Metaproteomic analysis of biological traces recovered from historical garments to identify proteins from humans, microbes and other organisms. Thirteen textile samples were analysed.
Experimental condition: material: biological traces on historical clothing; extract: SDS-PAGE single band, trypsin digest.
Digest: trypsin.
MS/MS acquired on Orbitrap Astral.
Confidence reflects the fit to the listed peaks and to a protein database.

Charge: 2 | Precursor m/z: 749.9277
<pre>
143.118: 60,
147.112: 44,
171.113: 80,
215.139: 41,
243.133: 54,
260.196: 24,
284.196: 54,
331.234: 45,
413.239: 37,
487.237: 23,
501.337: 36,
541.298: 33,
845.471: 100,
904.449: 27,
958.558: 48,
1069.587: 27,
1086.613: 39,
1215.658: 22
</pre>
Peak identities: a2 (143.118), y1 (147.112), b2 (171.113), LE-28 internal (215.139), LE internal (243.133), y2 (260.196), b3 (284.196), y3 (331.234), b4 (413.239), y5 (501.337), b5 (541.298), y8 (845.471), y9 (958.558), y10-17 (1069.587), y10 (1086.613), y11 (1215.658)
Possible peptides:
1) AVLEQISQEAVALK [99%]
Theoretical neutral mass: 1497.8403 Da; Precursor error: +0.4 ppm; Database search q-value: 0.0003; Neutral mass: 1497.841 Da; Order not shown by the fragments: A1-V2, S7-E9, A10-V11